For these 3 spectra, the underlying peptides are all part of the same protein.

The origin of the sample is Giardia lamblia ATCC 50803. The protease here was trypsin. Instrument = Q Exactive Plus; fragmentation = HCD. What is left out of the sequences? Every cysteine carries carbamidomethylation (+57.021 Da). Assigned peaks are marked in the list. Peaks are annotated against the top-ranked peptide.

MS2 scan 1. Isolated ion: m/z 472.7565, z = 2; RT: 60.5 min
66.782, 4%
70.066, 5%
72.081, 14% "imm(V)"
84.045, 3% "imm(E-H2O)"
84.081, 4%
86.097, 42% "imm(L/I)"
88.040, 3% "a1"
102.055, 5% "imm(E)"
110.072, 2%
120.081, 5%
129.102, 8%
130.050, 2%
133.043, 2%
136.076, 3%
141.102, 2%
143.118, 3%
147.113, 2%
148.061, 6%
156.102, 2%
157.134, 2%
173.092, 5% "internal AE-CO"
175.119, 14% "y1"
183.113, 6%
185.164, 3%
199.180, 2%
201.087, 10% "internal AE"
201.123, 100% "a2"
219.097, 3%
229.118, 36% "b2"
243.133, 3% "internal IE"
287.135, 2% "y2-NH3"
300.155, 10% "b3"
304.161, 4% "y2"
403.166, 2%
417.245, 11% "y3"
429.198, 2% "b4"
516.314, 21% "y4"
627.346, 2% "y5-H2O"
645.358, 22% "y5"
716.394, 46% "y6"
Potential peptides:
1) DLAEVIER	99%

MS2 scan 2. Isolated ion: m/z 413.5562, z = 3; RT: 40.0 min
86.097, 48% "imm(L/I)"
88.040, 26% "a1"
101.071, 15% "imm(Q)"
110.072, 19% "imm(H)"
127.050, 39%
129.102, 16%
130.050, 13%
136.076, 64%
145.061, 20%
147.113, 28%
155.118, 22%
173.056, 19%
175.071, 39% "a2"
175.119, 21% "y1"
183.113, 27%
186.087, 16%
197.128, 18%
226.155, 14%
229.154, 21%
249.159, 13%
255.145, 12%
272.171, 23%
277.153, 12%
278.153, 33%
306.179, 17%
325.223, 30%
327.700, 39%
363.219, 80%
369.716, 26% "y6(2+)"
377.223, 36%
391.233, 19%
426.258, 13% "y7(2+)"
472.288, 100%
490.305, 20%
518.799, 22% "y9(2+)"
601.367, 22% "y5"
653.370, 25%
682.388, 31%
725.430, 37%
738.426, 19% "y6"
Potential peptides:
1) DSGQLHDVIVR	99%

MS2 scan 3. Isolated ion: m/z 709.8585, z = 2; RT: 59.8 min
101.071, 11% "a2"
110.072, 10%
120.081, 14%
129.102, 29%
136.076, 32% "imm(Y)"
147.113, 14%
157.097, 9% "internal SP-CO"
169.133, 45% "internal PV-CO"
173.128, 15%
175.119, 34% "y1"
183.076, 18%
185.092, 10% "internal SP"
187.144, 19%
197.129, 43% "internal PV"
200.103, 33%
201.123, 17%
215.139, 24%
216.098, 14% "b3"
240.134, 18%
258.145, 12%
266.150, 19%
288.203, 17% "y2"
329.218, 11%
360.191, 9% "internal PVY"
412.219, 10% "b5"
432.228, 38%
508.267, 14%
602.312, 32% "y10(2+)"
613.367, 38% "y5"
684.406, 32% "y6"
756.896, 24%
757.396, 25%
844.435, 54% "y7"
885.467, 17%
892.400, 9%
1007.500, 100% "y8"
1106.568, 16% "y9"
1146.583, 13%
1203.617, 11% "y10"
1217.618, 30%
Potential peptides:
1) AGSPVYCAPEVLR	99%

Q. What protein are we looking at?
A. non-specific serine/threonine protein kinase (GL50803_00113553, A8BLC3, Giardia intestinalis).

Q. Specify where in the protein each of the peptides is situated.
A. AGSPVYCAPEVLR (182-194), DLAEVIER (248-255), DSGQLHDVIVR (375-385).

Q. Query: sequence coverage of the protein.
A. Residue count: 32 covered of 650 total (5%).